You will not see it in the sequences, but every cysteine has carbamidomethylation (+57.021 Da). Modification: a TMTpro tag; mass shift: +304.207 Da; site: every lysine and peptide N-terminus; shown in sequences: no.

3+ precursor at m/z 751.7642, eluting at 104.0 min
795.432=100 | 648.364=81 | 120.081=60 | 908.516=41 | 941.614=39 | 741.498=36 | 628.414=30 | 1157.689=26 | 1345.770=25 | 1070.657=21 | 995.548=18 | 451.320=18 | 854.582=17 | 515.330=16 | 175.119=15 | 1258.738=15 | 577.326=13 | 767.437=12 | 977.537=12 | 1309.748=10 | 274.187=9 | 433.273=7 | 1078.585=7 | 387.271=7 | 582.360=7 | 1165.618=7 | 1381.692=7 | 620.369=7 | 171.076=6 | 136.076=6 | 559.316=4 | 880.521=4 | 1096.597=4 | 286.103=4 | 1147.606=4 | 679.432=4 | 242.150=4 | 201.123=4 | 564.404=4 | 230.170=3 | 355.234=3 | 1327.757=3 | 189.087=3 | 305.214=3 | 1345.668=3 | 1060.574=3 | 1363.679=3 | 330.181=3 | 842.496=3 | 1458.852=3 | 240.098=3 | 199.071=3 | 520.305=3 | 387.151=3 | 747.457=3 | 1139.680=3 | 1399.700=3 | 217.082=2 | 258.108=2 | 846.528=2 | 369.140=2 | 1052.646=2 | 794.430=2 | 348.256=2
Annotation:
y1: 175.12
y2: 274.19
y3: 387.27
y4: 515.33
y5: 628.41
y6: 741.50
y7: 854.58
y8: 941.61
y9: 1070.66
y10: 1157.69
y11: 1258.74
y12: 1345.77
y13: 1458.85
b1: 433.27
b2: 520.31
b3: 577.33
b4: 648.36
b5: 795.43
b6: 908.52
b7: 995.55
b8: 1096.60
b11: 1399.70
y9-H2O: 1052.65
y10-H2O: 1139.68
y12-H2O: 1327.76
b3-H2O: 559.32
b7-H2O: 977.54
b8-H2O: 1078.59
b9-H2O: 1165.62
b11-H2O: 1381.69
a4: 620.37
a5: 767.44
a6: 880.52
internal ST-H2O: 171.08
internal ST: 189.09
internal SE-H2O: 199.07
internal LS: 201.12
internal SE: 217.08
internal LQ: 242.15
internal ILQ: 355.23
immonium F: 120.08
whole tag: 305.21
Leading candidate: QSGAFLSTSESLILQLVR (0.99)
Chemical formula: C94[13C]7H170N24[15N]2O31
Theoretical neutral mass: 2252.2701 Da
Precursor error: +0.3 ppm
Share of listed intensity explained: 88%
Bond coverage: 17 of 17
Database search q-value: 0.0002
Protein match: Isochorismatase domain containing 2A (Isoc2a, A0A8I6GL72)
Protein positions: 153-170
Neutral mass: 2252.271 Da

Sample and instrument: Species of origin: Rattus norvegicus. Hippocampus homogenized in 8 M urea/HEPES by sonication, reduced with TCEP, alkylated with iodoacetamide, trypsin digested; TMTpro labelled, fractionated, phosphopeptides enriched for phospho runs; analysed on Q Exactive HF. Sample conditions: material: hippocampus; time: young adult (8 weeks old at start); tmt mix: ethanol gavage and water gavage rats; fraction: 14. For digestion, trypsin was used. For these measurements the instrument was Q Exactive HF.